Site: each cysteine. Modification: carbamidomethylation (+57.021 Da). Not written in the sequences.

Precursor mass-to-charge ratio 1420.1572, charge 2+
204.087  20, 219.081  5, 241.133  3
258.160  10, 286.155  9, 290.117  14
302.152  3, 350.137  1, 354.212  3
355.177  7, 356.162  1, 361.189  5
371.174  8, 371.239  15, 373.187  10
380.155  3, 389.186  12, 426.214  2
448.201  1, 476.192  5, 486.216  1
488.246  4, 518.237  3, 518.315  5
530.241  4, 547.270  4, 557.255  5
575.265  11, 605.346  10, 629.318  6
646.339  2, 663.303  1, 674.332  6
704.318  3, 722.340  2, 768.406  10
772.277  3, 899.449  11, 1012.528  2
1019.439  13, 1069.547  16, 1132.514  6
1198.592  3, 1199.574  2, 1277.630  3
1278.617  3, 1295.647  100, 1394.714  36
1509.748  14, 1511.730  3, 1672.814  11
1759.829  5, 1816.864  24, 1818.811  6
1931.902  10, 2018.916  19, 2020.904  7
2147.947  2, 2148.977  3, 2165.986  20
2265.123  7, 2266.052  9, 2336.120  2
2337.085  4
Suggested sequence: WVSMAVFSDGSYDVPEGLMYSFPVR, almost certain, 99%
Molecular formula: C131H187N29O38S2
Calculated mass: 2838.3033 Da
Observed mass: 2838.300 Da
Order taken from the database: W1-V2, P23-R25
Fragment assignments: int. SM = 219.081; a2 = 258.160; b2 = 286.155; int. SMA = 290.117; int. MAV = 302.152; int. FSD = 350.137; y3-NH3 = 354.212; b3-H2O = 355.177; y3 = 371.239; b3 = 373.187; int. VSMA = 389.186; b4-H2O = 486.216; y4 = 518.315; a5 = 547.270; b5-H2O = 557.255; b5 = 575.265; y5 = 605.346; a6 = 646.339; b6 = 674.332; y6 = 768.406; y7 = 899.449; y8 = 1012.528; y9 = 1069.547; y10 = 1198.592; y11-H2O = 1277.630; y11-NH3 = 1278.617; y11 = 1295.647; y12 = 1394.714; y13 = 1509.748; y14 = 1672.814; y15 = 1759.829; y16 = 1816.864; y17 = 1931.902; y18 = 2018.916; y19-H2O = 2147.947; y19-NH3 = 2148.977; y19 = 2165.986; y21 = 2336.120

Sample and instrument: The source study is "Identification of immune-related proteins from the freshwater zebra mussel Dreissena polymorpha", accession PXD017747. Organism: Dreissena polymorpha. Proteolytic enzyme: trypsin. Data acquired on Q Exactive HF.